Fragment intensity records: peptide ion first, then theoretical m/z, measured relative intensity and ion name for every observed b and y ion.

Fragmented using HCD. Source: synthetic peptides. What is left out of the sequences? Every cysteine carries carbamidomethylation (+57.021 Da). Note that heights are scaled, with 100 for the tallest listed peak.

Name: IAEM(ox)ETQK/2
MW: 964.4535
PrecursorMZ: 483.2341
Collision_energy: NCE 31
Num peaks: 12
147.11 25 y1
185.13 54 b2
275.17 8 y2
376.22 12 y3
391.17 9 y6++
426.69 7 y7++
505.26 13 y4
652.30 21 y5
691.30 1 b6
781.34 52 y6
819.36 2 b7
852.38 100 y7

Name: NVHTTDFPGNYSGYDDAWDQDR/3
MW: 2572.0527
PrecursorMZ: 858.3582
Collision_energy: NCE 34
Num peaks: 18
175.12 89 y1
214.12 11 b2
290.15 17 y2
351.18 38 b3
418.20 79 y3
452.23 10 b4
533.23 64 y4
668.30 54 b6
719.31 74 y5
790.35 69 y6
815.37 100 b7
905.37 67 y7
969.44 15 b9
1020.40 73 y8
1083.49 40 b10
1183.47 30 y9
1240.49 83 y10
1327.52 75 y11

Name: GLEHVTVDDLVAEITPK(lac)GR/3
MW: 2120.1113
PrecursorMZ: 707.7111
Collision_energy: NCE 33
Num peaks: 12
171.11 26 b2
175.12 100 y1
232.14 24 y2
300.16 23 b3
529.31 43 y4
630.36 22 y5
736.40 27 b7
743.44 61 y6
872.48 24 y7
943.52 25 y8
966.45 26 b9
1079.54 38 b10

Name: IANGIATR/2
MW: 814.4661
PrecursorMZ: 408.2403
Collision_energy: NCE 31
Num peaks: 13
175.12 8 y1
185.13 38 b2
230.65 1 y4++
276.17 5 y2
316.18 1 y6++
347.20 28 y3
351.70 1 y7++
356.19 5 b4
460.29 10 y4
469.28 1 b5
517.31 28 y5
631.35 100 y6
702.39 67 y7

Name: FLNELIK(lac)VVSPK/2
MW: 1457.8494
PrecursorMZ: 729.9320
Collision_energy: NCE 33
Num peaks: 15
147.11 30 y1
244.17 37 y2
261.16 32 b2
331.20 60 y3
375.20 15 b3
430.27 17 y4
504.25 13 b4
529.33 23 y5
617.33 5 b5
729.45 58 y6
730.41 100 b6
842.53 69 y7
955.62 44 y8
1084.66 22 y9
1198.70 52 y10

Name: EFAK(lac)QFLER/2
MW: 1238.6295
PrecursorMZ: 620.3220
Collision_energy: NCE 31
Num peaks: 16
175.12 54 y1
277.12 28 b2
304.16 30 y2
346.69 2 y5++
348.16 5 b3
417.25 44 y3
446.75 4 y6++
482.27 5 y7++
555.80 2 y8++
564.31 60 y4
692.37 100 y5
823.40 1 b6
892.49 39 y6
936.48 1 b7
963.53 58 y7
1110.59 2 y8

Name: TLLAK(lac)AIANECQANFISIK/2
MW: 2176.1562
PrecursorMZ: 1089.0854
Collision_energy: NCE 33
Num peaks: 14
147.11 52 y1
215.14 100 b2
260.20 26 y2
328.22 53 b3
347.23 83 y3
399.26 37 b4
460.31 37 y4
599.38 24 b5
607.38 37 y5
670.41 40 b6
721.42 49 y6
783.50 16 b7
792.46 21 y7
1080.55 15 y9

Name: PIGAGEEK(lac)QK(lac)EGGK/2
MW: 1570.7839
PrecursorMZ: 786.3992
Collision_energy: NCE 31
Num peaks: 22
147.11 39 y1
204.13 10 y2
211.14 48 b2
261.16 49 y3
268.17 46 b3
339.20 33 b4
390.20 24 y4
524.27 17 y8++
525.27 10 b6
681.33 19 y12++
684.84 3 b12++
718.37 5 y6
737.87 5 y13++
918.49 53 y7
1047.53 26 y8
1176.57 13 y9
1182.60 2 b10
1233.60 54 y10
1304.63 19 y11
1311.64 6 b11
1361.65 100 y12
1474.74 1 y13

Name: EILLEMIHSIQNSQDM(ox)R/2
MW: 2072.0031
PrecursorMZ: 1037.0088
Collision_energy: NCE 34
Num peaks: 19
175.12 40 y1
243.13 100 b2
322.15 44 y2
356.22 80 b3
469.30 23 b4
598.34 36 b5
652.27 7 y5
729.39 28 b6
766.31 6 y6
894.37 17 y7
979.53 22 b8
1007.46 14 y8
1066.56 8 b9
1094.49 37 y9
1231.55 41 y10
1344.63 18 y11
1475.67 9 y12
1604.72 7 y13
1751.86 5 b15

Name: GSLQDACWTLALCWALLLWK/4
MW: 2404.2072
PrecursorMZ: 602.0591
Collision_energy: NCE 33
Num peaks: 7
147.11 4 y1
258.14 3 b3
446.28 100 y3
545.30 5 y8++
559.36 94 y4
672.44 66 y5
743.48 72 y6

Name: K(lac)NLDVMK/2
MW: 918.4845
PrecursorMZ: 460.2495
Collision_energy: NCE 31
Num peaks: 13
147.11 100 y1
278.15 57 y2
303.17 1 y5++
315.17 59 b2
360.19 2 y6++
377.22 43 y3
428.25 15 b3
492.25 29 y4
543.28 51 b4
605.33 61 y5
642.35 20 b5
719.38 69 y6
773.39 4 b6

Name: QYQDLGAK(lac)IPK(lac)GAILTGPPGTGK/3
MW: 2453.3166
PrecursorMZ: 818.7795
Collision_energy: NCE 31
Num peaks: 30
147.11 64 y1
204.13 36 y2
292.13 34 b2
305.18 5 y3
362.20 12 y4
414.23 7 y9++
420.19 22 b3
459.26 17 y5
535.21 12 b4
556.31 78 y6
613.33 100 y7
648.30 27 b5
683.39 61 y14++
714.38 29 y8
722.38 1 b12++
776.36 19 b7
814.44 8 b14++
827.46 50 y9
870.98 1 b15++
921.50 4 b16++
940.55 19 y10
976.47 34 b8
1068.60 39 y12
1089.56 30 b9
1154.61 1 b22++
1163.64 1 y22++
1268.72 2 y13
1365.77 36 y14
1478.86 2 y15
1514.78 3 b13

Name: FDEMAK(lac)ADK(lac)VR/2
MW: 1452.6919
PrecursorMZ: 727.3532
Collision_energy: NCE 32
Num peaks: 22
175.12 35 y1
263.10 85 b2
274.19 17 y2
392.15 70 b3
430.75 6 y6++
433.19 2 b7++
466.26 6 y7++
474.30 25 y3
523.19 8 b4
531.78 1 y8++
589.33 39 y4
594.22 6 b5
596.31 2 y9++
660.37 90 y5
860.48 72 y6
865.38 1 b7
931.52 100 y7
980.40 1 b8
1062.56 29 y8
1180.52 1 b9
1191.60 17 y9
1306.63 8 y10

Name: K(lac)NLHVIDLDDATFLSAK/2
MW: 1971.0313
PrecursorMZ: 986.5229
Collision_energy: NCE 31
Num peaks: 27
147.11 66 y1
218.15 45 y2
305.18 54 y3
315.17 100 b2
418.27 30 y4
428.25 46 b3
565.31 52 b4
618.32 47 b10++
664.38 36 b5
666.38 2 y6
704.37 5 y13++
737.42 3 y7
772.90 10 y14++
829.44 3 y15++
834.44 11 b14++
852.45 20 y8
892.49 20 b7
967.47 15 y9
1120.60 11 b9
1195.58 15 y11
1235.63 5 b10
1308.67 39 y12
1407.71 27 b12
1407.74 27 y13
1544.80 8 y14
1554.78 2 b13
1657.88 1 y15